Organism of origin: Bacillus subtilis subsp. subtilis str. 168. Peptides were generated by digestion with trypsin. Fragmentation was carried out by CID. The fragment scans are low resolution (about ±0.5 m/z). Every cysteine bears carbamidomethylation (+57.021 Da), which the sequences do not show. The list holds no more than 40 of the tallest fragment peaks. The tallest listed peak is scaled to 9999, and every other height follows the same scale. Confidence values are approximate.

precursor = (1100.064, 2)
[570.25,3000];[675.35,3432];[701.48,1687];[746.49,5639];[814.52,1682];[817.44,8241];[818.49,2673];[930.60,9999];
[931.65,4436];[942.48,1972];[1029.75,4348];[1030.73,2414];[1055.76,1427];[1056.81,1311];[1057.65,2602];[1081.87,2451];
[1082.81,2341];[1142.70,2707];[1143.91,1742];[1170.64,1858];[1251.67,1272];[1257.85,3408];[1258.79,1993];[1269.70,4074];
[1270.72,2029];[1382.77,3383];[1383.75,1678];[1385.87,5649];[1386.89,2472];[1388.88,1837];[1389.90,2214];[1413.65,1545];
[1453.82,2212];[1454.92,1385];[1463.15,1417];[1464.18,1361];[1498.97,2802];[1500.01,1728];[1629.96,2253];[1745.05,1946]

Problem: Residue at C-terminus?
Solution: Residue: lysine (K).

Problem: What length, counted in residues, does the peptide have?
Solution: Residue count: 20.

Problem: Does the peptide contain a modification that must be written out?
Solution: No modification to report.

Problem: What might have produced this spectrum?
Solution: {"PEDIDMLQDLVLAATNEALK": "very high"}

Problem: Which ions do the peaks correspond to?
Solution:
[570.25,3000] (b5);[675.35,3432] (y6);[701.48,1687] (b6);[746.49,5639] (y7);[814.52,1682] (b7);[817.44,8241] (y8);[818.49,2673] (y8 isotope);[930.60,9999] (y9);
[931.65,4436] (y9 isotope);[942.48,1972] (b8);[1029.75,4348] (y10);[1030.73,2414] (y10 isotope);[1055.76,1427] (?);[1056.81,1311] (?);[1057.65,2602] (b9);[1081.87,2451] (?);
[1082.81,2341] (?);[1142.70,2707] (y11);[1143.91,1742] (?);[1170.64,1858] (b10);[1251.67,1272] (b11-H2O);[1257.85,3408] (y12);[1258.79,1993] (y12 isotope);[1269.70,4074] (b11);
[1270.72,2029] (b11 isotope);[1382.77,3383] (b12);[1383.75,1678] (b12 isotope);[1385.87,5649] (y13);[1386.89,2472] (y13 isotope);[1388.88,1837] (?);[1389.90,2214] (?);[1413.65,1545] (?);
[1453.82,2212] (b13);[1454.92,1385] (b13 isotope);[1463.15,1417] (?);[1464.18,1361] (?);[1498.97,2802] (y14);[1500.01,1728] (y14 isotope);[1629.96,2253] (y15);[1745.05,1946] (y16)